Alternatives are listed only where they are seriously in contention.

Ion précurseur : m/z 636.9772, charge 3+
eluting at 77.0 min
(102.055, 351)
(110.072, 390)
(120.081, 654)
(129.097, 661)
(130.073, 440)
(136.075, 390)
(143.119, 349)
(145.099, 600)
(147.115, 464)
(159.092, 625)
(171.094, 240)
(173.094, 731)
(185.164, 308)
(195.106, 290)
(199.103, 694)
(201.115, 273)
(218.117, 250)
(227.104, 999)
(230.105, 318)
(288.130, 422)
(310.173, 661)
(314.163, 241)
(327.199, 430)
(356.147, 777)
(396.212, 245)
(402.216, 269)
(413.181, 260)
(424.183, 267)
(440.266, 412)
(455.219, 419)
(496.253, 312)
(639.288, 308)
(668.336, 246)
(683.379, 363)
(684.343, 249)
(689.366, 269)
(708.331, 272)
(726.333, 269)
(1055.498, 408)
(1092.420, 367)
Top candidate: TAVPEELSENLETWYK, 90%
Chemical formula: C86H129N19O30; Cleavages seen: 5 of 15; Protein match: Methylmalonyl-CoA mutase, N-terminal domain/subunit (Cgl1530, Q8NQA8); Species: Corynebacterium glutamicum; Order not shown by the fragments: T1-A2, V3-L11, E12-T13
Annotation:
| m/z | ion |
|---|---|
| 173.094 | b2 |
| 310.173 | y2 |
| 159.092 | W immonium |
| 145.099 | a2 |
| 147.115 | y1 |
| 136.075 | Y immonium |
| 102.055 | E immonium |
| 496.253 | y3 |
| 708.331 | y5-H2O |
| 726.333 | y5 |

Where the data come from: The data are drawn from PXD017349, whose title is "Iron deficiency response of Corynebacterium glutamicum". The sample originates from Corynebacterium glutamicum ATCC 13032. The sample: strain: ATCC 13032; genotype: wild type; material: cells; medium: glucose minimal medium; time: late exponential phase; treatment: regular iron; dose: 36 µM iron. Protease: trypsin. The mass spectrometer used for acquisition was TripleTOF 6600.